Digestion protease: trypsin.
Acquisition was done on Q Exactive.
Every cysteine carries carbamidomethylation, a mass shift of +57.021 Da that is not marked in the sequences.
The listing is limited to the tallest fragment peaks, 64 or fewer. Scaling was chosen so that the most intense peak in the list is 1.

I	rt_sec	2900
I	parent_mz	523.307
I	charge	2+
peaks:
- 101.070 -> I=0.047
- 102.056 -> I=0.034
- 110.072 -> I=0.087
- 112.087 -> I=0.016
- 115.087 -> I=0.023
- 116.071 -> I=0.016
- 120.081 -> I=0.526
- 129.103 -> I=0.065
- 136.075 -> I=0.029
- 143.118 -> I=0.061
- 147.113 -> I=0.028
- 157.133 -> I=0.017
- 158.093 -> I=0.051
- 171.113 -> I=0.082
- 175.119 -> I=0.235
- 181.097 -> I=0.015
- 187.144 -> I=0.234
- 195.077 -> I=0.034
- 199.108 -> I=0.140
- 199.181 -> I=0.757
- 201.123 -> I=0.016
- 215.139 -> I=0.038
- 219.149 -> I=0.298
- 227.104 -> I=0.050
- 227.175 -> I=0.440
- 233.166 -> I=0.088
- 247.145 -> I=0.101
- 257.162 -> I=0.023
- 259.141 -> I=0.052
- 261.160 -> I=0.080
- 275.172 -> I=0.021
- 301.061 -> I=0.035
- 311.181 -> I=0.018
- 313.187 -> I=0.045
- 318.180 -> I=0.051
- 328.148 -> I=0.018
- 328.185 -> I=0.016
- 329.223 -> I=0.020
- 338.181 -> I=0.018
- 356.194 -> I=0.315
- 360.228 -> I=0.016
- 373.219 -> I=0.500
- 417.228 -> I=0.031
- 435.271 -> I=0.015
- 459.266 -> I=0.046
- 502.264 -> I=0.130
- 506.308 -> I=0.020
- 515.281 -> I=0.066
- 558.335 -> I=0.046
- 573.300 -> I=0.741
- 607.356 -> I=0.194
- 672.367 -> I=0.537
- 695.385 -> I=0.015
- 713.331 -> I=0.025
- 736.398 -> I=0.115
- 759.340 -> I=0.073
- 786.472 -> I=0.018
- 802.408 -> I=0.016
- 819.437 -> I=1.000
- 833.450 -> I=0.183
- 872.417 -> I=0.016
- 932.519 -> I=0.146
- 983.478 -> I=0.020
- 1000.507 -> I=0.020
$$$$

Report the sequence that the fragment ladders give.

From precursor m/z 523.307 and charge 2+, the neutral mass comes to 1044.599 Da.

y ladder from the C-terminus, baseline water + proton = 19.018:
y1 175.119: +156.101 = R
y3 373.219: +198.100 = a gap that could be P + T
y4 502.264: +129.045 = E
y5 573.300: +71.036 = A
y6 672.367: +99.067 = V
y7 819.437: +147.070 = F
y8 932.519: +113.082 = L/I
Between the last y ion and the whole peptide (MH+): 113.09 = L/I

Partial sequence: LLFVAE<198.100>R. L is written for L/I.

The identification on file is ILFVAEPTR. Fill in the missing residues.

PT weighs 198.100, for the gap of 198.100.
Its calculated mass is 1044.597 Da, and the precursor gives 1044.599.

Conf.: 90%
Other contenders: LLFVAEPTR: 10%
What each peak is for the leading candidate: immonium E (102.056), immonium R-NH3 (112.087), immonium F (120.081), int. VA-CO (143.118), y1-NH3 (158.093), int. VA (171.113), y1 (175.119), int. PT-H2O (181.097), int. PT (199.108), a2 (199.181), int. FV-CO (219.149), int. EP (227.104), b2 (227.175), int. LF-CO (233.166), int. FV (247.145), y2-NH3 (259.141), int. LF (261.160), int. FVA (318.180), int. EPT (328.148), y3-NH3 (356.194), int. LFV (360.228), y3 (373.219), y4 (502.264), y5 (573.300), y6 (672.367), y7-NH3 (802.408), y7 (819.437), y8 (932.519)
Further peaks fit a co-eluting peptide: TIPETAIFR [z=2] - b2 (215.139), y3 (435.271), y4 (506.308), y5 (607.356), y6 (736.398), y7 (833.450)